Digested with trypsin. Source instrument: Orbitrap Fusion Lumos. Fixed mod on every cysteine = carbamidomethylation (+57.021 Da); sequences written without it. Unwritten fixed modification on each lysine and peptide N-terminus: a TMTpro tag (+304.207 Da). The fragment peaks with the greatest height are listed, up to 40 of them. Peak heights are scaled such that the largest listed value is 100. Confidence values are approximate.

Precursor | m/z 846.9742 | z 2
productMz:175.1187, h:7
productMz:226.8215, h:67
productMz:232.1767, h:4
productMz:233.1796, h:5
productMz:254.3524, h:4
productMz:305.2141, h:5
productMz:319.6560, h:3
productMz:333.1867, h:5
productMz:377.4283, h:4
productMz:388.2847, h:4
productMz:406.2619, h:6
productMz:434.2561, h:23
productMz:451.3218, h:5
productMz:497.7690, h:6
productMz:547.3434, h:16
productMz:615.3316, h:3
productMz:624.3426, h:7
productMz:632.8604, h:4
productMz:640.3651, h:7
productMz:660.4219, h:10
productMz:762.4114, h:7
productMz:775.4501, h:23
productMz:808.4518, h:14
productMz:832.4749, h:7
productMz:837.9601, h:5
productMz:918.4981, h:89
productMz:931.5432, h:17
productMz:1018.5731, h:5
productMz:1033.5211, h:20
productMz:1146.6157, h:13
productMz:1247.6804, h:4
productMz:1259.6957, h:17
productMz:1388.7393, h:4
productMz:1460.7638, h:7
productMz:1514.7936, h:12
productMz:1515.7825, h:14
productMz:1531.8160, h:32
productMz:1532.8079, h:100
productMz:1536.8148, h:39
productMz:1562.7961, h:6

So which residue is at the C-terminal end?
It is arginine (R).

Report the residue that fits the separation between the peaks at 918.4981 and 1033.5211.
The residue mass of aspartate (D) is 115.0269, which matches the gap of 115.0230.

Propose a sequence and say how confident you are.
ELLDGVSQTLASR
Reliability: almost certain, 99%

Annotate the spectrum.
- 175.1187: y1
- 305.2141: tag ion
- 333.1867: y3
- 406.2619: a1
- 434.2561: b1
- 547.3434: b2
- 660.4219: b3
- 762.4114: y7
- 775.4501: b4
- 832.4749: b5
- 837.9601: precursor-H2O^2
- 918.4981: y9
- 931.5432: b6
- 1018.5731: b7
- 1033.5211: y10
- 1146.6157: b8
- 1247.6804: b9
- 1259.6957: y12

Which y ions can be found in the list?
y1, y3, y7, y9, y10 and y12.